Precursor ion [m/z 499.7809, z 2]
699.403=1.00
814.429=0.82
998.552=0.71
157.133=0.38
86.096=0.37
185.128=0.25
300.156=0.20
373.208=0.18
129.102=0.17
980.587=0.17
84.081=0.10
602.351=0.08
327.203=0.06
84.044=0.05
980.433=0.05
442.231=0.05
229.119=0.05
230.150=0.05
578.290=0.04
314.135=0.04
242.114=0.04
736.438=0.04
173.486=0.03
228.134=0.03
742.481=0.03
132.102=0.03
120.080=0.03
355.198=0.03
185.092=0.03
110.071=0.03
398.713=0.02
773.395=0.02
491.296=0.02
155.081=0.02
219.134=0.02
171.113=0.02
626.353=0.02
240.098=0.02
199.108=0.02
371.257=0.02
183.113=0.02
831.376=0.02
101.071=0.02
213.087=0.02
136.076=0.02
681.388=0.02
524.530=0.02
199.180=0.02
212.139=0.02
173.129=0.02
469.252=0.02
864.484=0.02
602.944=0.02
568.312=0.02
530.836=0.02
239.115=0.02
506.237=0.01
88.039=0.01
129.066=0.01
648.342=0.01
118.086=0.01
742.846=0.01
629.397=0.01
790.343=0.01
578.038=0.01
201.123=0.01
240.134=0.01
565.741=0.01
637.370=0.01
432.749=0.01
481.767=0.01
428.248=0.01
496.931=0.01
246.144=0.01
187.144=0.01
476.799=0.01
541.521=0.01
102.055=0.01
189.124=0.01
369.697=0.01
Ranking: {"ALDPTKPGSL": "confident"}
Theoretical neutral mass: 997.5444 Da
Mass error: +2.8 ppm
Backbone bonds with an ion: 6 of 9
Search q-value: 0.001
Species: Homo sapiens
Precursor neutral mass: 997.547 Da
Peak identities:
84.08 → Imm-K-17
86.10 → Imm-L/I
88.04 → Imm-D
132.10 → y1
155.08 → PG internal
157.13 → a2
171.11 → PT-28 internal
185.09 → DP-28 internal
185.13 → b2
199.11 → PT internal
201.12 → y2-18
212.14 → TK-18 internal
213.09 → DP internal
219.13 → y2
229.12 → LD internal
230.15 → TK internal
242.11 → PGS internal
300.16 → b3
314.14 → DPT internal
327.20 → PTK internal
355.20 → y4-18
373.21 → y4
398.71 → y8-18^2
442.23 → DPTK internal
568.31 → PTKPGS internal
602.35 → y6
626.35 → b6
681.39 → y7-18
699.40 → y7
814.43 → y8
998.55 → prec

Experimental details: The sample material stems from Homo sapiens. Sample conditions: run type: fraction series; strain: SK-N-MC expressing HLA-A*02:01; material: cells; health: Ewing sarcoma; treatment: untreated; extract: HLA class I peptides (bb7.2 immunoprecipitation); fraction: 5. Prep note: protease digestion skipped. Instrument for these spectra: Orbitrap Fusion.